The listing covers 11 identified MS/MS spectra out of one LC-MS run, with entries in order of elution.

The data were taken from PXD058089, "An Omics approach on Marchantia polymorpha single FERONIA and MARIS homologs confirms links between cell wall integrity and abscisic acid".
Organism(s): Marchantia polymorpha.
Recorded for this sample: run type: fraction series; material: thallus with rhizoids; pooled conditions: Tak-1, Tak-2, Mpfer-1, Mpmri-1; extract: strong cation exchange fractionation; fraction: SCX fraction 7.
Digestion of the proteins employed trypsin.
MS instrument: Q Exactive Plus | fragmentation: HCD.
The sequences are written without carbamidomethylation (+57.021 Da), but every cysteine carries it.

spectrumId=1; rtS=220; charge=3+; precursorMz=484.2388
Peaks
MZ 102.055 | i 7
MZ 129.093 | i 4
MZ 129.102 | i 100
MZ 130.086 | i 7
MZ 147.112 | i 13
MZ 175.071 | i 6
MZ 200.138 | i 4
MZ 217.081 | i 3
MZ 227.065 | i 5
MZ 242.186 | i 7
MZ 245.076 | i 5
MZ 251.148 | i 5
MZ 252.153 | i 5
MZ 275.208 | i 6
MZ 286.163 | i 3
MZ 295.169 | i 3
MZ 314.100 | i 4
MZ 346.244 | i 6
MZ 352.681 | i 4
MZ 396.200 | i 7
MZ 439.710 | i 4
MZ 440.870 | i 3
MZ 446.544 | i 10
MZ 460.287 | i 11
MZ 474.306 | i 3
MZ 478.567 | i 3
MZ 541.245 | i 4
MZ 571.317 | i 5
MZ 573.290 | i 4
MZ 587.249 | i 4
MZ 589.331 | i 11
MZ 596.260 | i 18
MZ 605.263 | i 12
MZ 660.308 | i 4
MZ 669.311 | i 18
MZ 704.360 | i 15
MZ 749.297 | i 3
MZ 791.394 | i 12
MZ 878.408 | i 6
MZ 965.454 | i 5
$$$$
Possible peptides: {"LKEDSSSDENAKK": "99%"}
Calculated monoisotopic mass: 1449.6947 Da | Organism: Marchantia polymorpha | Precursor neutral mass: 1449.695 Da
Explained peaks: [(102.055, "E immonium"), (129.102, "y1-18"), (130.086, "y1-17"), (147.112, "y1"), (175.071, "int(SS)"), (200.138, "int(AK)"), (217.081, "int(ED-28)"), (227.065, "int(ED-18)"), (242.186, "b2"), (245.076, "int(ED)"), (275.208, "y2"), (286.163, "y5-18^2"), (295.169, "y5^2"), (346.244, "y3"), (352.681, "y6^2"), (396.200, "y7^2"), (439.710, "y8^2"), (446.544, "y12^3"), (460.287, "y4"), (478.567, "parent-17^3"), (571.317, "y5-18"), (573.290, "b5"), (589.331, "y5"), (596.260, "y11-18^2"), (605.263, "y11^2"), (660.308, "b6"), (669.311, "y12^2"), (704.360, "y6"), (791.394, "y7"), (878.408, "y8"), (965.454, "y9")]

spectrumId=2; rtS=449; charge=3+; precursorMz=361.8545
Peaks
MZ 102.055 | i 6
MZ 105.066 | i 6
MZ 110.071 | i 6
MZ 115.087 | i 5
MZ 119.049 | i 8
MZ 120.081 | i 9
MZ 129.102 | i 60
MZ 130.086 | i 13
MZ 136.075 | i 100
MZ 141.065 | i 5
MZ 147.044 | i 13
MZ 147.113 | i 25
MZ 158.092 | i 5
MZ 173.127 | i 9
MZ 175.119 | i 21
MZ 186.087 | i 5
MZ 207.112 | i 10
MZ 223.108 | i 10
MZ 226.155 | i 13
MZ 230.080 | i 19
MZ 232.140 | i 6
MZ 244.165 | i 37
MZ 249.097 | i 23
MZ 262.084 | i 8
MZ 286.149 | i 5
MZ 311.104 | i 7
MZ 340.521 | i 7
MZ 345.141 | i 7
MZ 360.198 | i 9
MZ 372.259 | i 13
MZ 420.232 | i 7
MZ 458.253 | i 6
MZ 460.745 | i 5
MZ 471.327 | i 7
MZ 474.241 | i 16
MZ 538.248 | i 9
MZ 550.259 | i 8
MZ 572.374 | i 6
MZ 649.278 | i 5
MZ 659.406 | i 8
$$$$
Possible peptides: {"YM(ox)NSTVKPK": "99%"}
Calculated monoisotopic mass: 1082.5430 Da | Organism: Marchantia polymorpha | Precursor neutral mass: 1082.542 Da
Explained peaks: [(129.102, "y1-18"), (130.086, "y1-17"), (136.075, "Y immonium"), (147.113, "y1"), (226.155, "y2-18"), (244.165, "y2"), (262.084, "int(M(ox)N)"), (311.104, "b2"), (340.521, "parent-64^3"), (372.259, "y3"), (460.745, "y8^2"), (471.327, "y4"), (572.374, "y5"), (659.406, "y6")]

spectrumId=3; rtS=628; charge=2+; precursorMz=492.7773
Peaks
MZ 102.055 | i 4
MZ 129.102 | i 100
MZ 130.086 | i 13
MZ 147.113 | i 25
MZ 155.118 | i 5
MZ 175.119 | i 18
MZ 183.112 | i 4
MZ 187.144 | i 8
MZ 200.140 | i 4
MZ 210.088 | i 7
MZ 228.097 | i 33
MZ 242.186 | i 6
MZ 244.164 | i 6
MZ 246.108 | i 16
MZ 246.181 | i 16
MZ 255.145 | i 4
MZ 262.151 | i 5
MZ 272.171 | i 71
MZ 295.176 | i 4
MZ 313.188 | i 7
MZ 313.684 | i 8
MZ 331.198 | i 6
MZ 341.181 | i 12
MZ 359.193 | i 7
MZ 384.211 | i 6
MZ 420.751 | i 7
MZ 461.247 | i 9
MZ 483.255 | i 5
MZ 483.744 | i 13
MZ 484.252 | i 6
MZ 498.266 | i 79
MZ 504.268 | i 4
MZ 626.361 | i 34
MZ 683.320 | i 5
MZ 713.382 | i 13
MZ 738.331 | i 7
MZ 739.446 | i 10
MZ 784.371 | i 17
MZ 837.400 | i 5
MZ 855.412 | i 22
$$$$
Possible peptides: {"GSTIKPEPR": "99%"}
Calculated monoisotopic mass: 983.5400 Da | Organism: Marchantia polymorpha | Precursor neutral mass: 983.540 Da
Explained peaks: [(102.055, "E immonium"), (175.119, "y1"), (228.097, "b3-18"), (242.186, "int(IK)"), (246.108, "b3"), (255.145, "y2-17"), (272.171, "y2"), (313.684, "y5^2"), (331.198, "a4"), (341.181, "b4-18"), (359.193, "b4"), (420.751, "y7^2"), (498.266, "y4"), (626.361, "y5"), (713.382, "b7"), (739.446, "y6")]

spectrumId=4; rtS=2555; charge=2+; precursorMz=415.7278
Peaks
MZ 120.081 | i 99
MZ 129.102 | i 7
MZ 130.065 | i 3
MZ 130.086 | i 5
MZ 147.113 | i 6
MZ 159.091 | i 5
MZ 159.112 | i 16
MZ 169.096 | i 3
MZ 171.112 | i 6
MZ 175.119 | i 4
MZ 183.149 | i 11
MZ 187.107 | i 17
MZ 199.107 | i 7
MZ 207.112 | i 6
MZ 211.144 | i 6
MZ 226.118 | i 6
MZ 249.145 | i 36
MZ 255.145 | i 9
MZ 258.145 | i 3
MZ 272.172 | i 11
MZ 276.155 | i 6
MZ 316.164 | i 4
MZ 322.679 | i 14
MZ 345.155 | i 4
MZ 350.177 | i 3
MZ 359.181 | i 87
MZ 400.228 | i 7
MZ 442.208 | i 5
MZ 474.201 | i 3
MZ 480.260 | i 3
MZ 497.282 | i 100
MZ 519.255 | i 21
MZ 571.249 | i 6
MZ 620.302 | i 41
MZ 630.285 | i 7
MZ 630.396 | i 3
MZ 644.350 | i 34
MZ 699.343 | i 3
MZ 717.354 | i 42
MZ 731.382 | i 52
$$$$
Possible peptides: {"VSFPQPR": "99%"}
Calculated monoisotopic mass: 829.4446 Da | Organism: Marchantia polymorpha | Precursor neutral mass: 829.441 Da
Explained peaks: [(120.081, "F immonium"), (159.112, "a2"), (169.096, "b2-18"), (175.119, "y1"), (187.107, "b2"), (226.118, "int(PQ)"), (249.145, "y4^2"), (255.145, "y2-17"), (272.172, "y2"), (316.164, "b3-18"), (322.679, "y5^2"), (400.228, "y3"), (480.260, "y4-17"), (497.282, "y4"), (644.350, "y5"), (731.382, "y6")]

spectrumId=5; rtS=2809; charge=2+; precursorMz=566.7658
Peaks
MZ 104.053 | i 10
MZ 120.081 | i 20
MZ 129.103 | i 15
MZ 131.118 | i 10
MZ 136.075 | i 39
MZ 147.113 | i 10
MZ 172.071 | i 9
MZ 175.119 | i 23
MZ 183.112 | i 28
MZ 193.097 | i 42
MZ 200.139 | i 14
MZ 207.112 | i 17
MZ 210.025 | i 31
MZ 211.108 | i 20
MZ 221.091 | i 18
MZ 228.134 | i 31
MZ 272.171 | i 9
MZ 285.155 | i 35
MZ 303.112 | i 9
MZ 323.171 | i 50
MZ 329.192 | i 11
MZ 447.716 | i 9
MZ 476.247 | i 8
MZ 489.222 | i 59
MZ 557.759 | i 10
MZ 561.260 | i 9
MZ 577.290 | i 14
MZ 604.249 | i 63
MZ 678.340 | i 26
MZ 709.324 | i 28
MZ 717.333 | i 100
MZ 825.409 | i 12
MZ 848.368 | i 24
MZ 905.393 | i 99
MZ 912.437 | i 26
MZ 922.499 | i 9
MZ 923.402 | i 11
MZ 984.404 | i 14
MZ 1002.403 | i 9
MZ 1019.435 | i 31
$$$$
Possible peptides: {"LNGMLDCGPR": "99%"}
Calculated monoisotopic mass: 1131.5165 Da | Precursor neutral mass: 1131.517 Da
Explained peaks: [(104.053, "M immonium"), (172.071, "int(NG)"), (175.119, "y1"), (200.139, "a2"), (211.108, "b2-17"), (228.134, "b2"), (272.171, "y2"), (285.155, "b3"), (303.112, "int(NGM)"), (329.192, "y3"), (489.222, "y4"), (557.759, "parent-18^2"), (604.249, "y5"), (717.333, "y6"), (848.368, "y7"), (905.393, "y8"), (1002.403, "y9-17"), (1019.435, "y9")]

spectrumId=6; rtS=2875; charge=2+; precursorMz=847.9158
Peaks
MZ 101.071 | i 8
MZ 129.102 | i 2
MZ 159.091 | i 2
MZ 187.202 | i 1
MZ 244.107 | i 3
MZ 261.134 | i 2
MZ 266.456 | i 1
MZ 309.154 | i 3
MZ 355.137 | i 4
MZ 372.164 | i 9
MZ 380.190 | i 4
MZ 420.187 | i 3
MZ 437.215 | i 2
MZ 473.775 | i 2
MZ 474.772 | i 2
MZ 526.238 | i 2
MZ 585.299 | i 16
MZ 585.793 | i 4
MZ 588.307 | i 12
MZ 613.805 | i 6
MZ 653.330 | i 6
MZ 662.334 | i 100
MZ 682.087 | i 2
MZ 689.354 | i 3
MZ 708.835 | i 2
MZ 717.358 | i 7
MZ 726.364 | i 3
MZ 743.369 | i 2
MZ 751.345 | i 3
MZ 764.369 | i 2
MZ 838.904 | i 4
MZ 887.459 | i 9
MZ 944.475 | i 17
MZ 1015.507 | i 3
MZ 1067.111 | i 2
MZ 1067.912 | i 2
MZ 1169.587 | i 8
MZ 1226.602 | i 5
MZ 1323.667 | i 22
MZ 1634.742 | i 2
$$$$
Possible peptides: {"WGQPGPGAGPTTPGTGTR": "99%"}
Calculated monoisotopic mass: 1693.8172 Da | Organism: Marchantia polymorpha | Precursor neutral mass: 1693.817 Da
Explained peaks: [(101.071, "Q immonium"), (159.091, "W immonium"), (244.107, "b2"), (309.154, "int(PGPG)"), (355.137, "b3-17"), (372.164, "b3"), (380.190, "int(QPGP)"), (437.215, "int(PGPGAG)"), (526.238, "b5"), (585.299, "y13^2"), (588.307, "y6"), (613.805, "y14^2"), (653.330, "y15-18^2"), (662.334, "y15^2"), (689.354, "y7"), (717.358, "y16-18^2"), (726.364, "y16^2"), (751.345, "b8"), (838.904, "parent-18^2"), (887.459, "y9"), (944.475, "y10"), (1015.507, "y11"), (1169.587, "y13"), (1226.602, "y14"), (1323.667, "y15")]

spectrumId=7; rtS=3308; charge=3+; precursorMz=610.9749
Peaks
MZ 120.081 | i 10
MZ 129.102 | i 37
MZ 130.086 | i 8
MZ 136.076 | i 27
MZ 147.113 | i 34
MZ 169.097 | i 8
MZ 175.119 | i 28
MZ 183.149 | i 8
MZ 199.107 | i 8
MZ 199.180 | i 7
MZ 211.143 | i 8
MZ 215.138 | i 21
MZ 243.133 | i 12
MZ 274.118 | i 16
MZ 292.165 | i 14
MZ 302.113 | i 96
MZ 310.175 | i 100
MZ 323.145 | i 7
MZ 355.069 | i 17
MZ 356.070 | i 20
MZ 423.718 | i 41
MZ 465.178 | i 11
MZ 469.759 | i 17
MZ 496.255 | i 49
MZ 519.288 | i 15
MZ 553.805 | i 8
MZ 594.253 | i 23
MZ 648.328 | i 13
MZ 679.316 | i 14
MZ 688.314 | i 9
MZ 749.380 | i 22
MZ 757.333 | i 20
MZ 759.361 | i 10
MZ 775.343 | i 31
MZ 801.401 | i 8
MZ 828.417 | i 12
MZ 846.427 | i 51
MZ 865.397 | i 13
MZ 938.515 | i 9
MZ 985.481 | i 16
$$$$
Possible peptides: {"KLDSEDSPLPTEGSSLR": "90%"}
Calculated monoisotopic mass: 1829.9007 Da | Precursor neutral mass: 1829.903 Da
Explained peaks: [(175.119, "y1"), (423.718, "y8^2"), (519.288, "y5"), (648.328, "y6"), (688.314, "b6"), (749.380, "y7"), (757.333, "b7-18"), (775.343, "b7"), (828.417, "y8-18"), (846.427, "y8"), (985.481, "b9")]

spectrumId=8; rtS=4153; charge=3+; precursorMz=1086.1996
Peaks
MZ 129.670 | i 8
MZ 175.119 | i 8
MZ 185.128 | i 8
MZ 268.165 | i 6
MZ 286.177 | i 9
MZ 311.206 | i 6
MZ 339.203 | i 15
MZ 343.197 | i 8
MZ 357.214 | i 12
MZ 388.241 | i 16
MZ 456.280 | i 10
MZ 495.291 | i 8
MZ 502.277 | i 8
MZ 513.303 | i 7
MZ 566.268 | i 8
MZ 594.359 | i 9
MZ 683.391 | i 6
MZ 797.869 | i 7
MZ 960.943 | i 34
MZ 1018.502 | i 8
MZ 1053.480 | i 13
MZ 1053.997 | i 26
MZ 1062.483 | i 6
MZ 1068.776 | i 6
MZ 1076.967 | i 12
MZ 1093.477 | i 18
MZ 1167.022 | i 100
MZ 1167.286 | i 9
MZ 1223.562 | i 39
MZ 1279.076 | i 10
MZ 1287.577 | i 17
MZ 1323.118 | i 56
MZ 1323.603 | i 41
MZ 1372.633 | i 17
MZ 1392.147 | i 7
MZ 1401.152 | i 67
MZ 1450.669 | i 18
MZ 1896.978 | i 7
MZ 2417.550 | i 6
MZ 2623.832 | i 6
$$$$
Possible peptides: {"LATAVGVAQLPAEDGNGVGTSASGDAAQGSTDGRR": "90%"}
Calculated monoisotopic mass: 3255.5716 Da | Organism: Marchantia polymorpha | Precursor neutral mass: 3255.577 Da
Explained peaks: [(175.119, "y1"), (185.128, "b2"), (268.165, "b3-18"), (286.177, "b3"), (339.203, "b4-18"), (343.197, "int(ATAV)"), (357.214, "b4"), (388.241, "y3"), (456.280, "b5"), (495.291, "b6-18"), (513.303, "b6"), (594.359, "b7-18"), (960.943, "y21^2"), (1018.502, "y10"), (1167.022, "y25^2"), (1223.562, "y26^2"), (1279.076, "y27-17^2"), (1287.577, "y27^2"), (1323.118, "y28^2"), (1372.633, "y29^2"), (1392.147, "y30-18^2"), (1401.152, "y30^2"), (1450.669, "y31^2")]

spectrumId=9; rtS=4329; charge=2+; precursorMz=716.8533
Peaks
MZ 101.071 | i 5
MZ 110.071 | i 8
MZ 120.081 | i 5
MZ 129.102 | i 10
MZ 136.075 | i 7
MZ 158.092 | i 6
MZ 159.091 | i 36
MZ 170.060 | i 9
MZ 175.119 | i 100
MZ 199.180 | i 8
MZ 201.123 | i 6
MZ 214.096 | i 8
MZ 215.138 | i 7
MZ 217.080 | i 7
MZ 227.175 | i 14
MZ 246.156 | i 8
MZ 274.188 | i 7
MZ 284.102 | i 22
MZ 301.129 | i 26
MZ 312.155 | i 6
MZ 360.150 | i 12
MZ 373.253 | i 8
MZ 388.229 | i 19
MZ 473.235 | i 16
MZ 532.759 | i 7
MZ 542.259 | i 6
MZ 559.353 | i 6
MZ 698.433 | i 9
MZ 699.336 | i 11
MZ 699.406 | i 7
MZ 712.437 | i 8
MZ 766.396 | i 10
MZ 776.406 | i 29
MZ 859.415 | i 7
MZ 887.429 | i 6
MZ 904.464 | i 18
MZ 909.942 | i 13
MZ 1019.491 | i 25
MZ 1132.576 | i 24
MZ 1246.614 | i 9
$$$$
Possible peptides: {"WNLDQGCSVVVR": "99%"}
Calculated monoisotopic mass: 1431.6929 Da | Organism: Marchantia polymorpha | Precursor neutral mass: 1431.692 Da
Explained peaks: [(101.071, "Q immonium"), (158.092, "y1-17"), (159.091, "W immonium"), (175.119, "y1"), (274.188, "y2"), (284.102, "b2-17"), (301.129, "b2"), (373.253, "y3"), (559.353, "y5"), (776.406, "y7"), (887.429, "y8-17"), (904.464, "y8"), (1019.491, "y9"), (1132.576, "y10"), (1246.614, "y11")]

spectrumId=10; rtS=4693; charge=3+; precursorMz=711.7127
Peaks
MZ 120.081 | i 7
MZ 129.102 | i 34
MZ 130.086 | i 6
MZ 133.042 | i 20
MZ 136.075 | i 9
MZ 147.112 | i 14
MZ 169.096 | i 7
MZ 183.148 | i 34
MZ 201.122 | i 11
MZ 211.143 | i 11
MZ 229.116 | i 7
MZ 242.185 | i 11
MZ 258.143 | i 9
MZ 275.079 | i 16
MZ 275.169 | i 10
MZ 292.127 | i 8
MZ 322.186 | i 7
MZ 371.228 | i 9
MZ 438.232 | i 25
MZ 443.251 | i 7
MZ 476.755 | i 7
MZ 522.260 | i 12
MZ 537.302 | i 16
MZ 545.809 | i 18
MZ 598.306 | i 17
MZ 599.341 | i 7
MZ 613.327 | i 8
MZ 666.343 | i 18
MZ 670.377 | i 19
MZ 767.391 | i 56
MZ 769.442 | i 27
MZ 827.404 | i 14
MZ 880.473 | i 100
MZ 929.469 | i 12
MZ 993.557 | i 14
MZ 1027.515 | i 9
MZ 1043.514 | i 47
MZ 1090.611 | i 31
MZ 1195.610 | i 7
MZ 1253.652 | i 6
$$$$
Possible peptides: {"LKEVEAVCNPIITEVYQK": "99%"}
Calculated monoisotopic mass: 2132.1187 Da | Organism: Marchantia polymorpha | Precursor neutral mass: 2132.116 Da
Explained peaks: [(129.102, "y1-18"), (130.086, "y1-17"), (133.042, "C(cam) immonium"), (136.075, "Y immonium"), (147.112, "y1"), (183.148, "int(PI-28)"), (201.122, "int(EV-28)"), (211.143, "int(PI)"), (229.116, "int(EV)"), (242.185, "b2"), (258.143, "y2-17"), (275.079, "int(CN)"), (275.169, "y2"), (292.127, "int(YQ)"), (371.228, "b3"), (438.232, "y3"), (443.251, "int(ITEV)"), (522.260, "b9^2"), (537.302, "y4"), (545.809, "y9^2"), (599.341, "b5"), (666.343, "y5"), (670.377, "b6"), (767.391, "y6"), (769.442, "b7"), (880.473, "y7"), (929.469, "b8"), (993.557, "y8"), (1043.514, "b9"), (1090.611, "y9"), (1253.652, "b11")]

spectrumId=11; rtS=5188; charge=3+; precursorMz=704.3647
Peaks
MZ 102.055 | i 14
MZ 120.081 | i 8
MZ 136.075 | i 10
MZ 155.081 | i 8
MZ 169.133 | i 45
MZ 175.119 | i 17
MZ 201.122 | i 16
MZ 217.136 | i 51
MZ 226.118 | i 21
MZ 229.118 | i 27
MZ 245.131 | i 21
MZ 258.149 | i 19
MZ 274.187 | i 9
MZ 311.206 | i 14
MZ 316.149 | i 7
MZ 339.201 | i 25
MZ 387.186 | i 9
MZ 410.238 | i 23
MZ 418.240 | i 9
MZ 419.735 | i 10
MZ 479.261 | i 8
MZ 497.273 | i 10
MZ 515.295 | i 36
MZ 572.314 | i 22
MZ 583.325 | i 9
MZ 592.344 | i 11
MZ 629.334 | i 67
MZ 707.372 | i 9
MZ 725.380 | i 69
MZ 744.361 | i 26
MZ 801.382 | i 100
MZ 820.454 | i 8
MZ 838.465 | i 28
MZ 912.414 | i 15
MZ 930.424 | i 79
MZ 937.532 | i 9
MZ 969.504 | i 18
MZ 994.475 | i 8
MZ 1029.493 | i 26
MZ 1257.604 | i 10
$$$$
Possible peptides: {"LMPGAIASIDIVEGDGGPGSVR": "99%"}
Calculated monoisotopic mass: 2110.0729 Da | Organism: Marchantia polymorpha | Precursor neutral mass: 2110.072 Da
Explained peaks: [(102.055, "E immonium"), (155.081, "int(PG)"), (175.119, "y1"), (201.122, "int(SI)"), (217.136, "a2"), (226.118, "int(PGA)"), (229.118, "int(ID)"), (245.131, "b2"), (258.149, "y5^2"), (274.187, "y2"), (316.149, "int(SID)"), (339.201, "int(PGAI)"), (387.186, "int(ASID)"), (410.238, "int(PGAIA)"), (418.240, "y4"), (497.273, "int(PGAIAS)"), (515.295, "y5"), (572.314, "y6"), (583.325, "b6"), (629.334, "y7"), (744.361, "y8"), (801.382, "y9"), (912.414, "y10-18"), (930.424, "y10"), (969.504, "b10"), (1029.493, "y11"), (1257.604, "y13")]